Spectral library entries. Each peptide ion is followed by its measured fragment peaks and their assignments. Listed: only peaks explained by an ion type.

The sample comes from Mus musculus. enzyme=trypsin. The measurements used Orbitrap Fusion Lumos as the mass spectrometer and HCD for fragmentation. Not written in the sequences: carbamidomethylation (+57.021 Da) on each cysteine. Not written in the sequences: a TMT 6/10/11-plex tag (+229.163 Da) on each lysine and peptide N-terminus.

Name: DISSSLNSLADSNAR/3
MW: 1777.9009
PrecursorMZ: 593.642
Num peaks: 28
175.119 147 y1
184.071 62 NS-H2O internal
202.082 95 NS internal
230.170 145 cleaved tag
345.197 152 b1
447.231 555 y4
458.281 211 b2
527.303 55 b3-H2O
545.313 248 b3
562.258 407 y5
604.350 65 a4
614.335 222 b4-H2O
632.345 307 b4
633.295 999 y6
691.382 185 a5
701.366 608 b5-H2O
719.377 841 b5
746.379 259 y7
804.466 87 a6
814.451 147 b6-H2O
832.461 336 b6
833.411 248 y8
929.443 68 y9-H2O
930.429 95 y9-NH3
946.504 154 b7
947.454 212 y9
1015.526 222 b8-H2O
1033.535 67 b8
Probability correct: 0.99

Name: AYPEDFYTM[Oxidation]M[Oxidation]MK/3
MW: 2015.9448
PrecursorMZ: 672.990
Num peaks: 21
120.081 448 imm F
136.076 471 imm Y
230.170 389 cleaved tag
273.213 65 a1
301.207 228 b1
342.130 94 PED internal
376.276 686 y1
436.276 98 a2
464.271 518 b2
507.316 306 y2
590.354 262 y3-CH4SO
654.352 110 y3
690.365 118 b4
737.390 80 y4-CH4SO
805.393 999 b5
838.436 108 y5-CH4SO
924.467 114 a6
952.461 276 b6
1087.529 50 a7
1115.523 57 b7
1116.527 58 b7 iso1
Probability correct: 0.98

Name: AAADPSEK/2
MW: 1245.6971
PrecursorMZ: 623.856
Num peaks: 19
230.170 319 cleaved tag
273.213 68 a1
301.208 121 b1
344.250 31 a2
372.245 110 b2
376.276 145 y1
415.287 19 a3
443.282 84 b3
505.319 52 y2
558.309 778 b4
592.351 41 y3
614.851 41 parent-H2O^2
671.394 30 y4-H2O
689.403 999 y4
742.394 27 b6
804.430 59 y5
871.436 60 b7
875.467 51 y6
946.504 86 y7
Probability correct: 0.99

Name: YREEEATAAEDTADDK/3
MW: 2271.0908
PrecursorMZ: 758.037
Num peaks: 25
230.170 605 cleaved tag
376.276 999 y1
468.735 204 b5^2
491.303 635 y2
545.773 163 b7-H2O^2
554.777 425 b7^2
590.296 409 b8^2
590.797 546 b8^2 iso1
606.329 741 y3
625.814 322 b9^2
626.315 412 b9^2 iso1
677.366 580 y4
690.335 167 b10^2
747.849 538 b11^2
748.350 949 b11^2 iso1
752.368 248 parent-NH3^3
778.414 498 y5
893.439 349 y6
919.434 137 b5-NH3
936.461 176 b5
1022.481 245 y7
1093.518 160 y8
1108.546 168 b7
1179.583 145 b8
1180.586 159 b8 iso1
Probability correct: 0.99

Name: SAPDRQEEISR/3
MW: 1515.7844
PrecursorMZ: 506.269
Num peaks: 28
158.092 155 y1-NH3
175.119 440 y1
230.170 195 cleaved tag
245.124 193 y2-NH3
262.151 180 y2
317.202 209 b1
360.244 158 a2
375.235 305 y3
378.714 296 b5^2
388.239 850 b2
450.730 154 y7-NH3^2
459.244 999 y7^2
500.265 263 parent-H2O^3
504.278 329 y4
556.770 152 y9-NH3^2
565.283 129 y9^2
571.786 901 b8^2
600.319 738 b4
600.801 113 y10^2
628.329 158 b9^2
633.320 380 y5
662.838 119 b10-H2O^2
671.840 213 b10^2
739.393 221 b5-NH3
743.367 155 y6-H2O
744.353 232 y6-NH3
761.379 346 y6
1112.533 167 y9-NH3
Probability correct: 0.99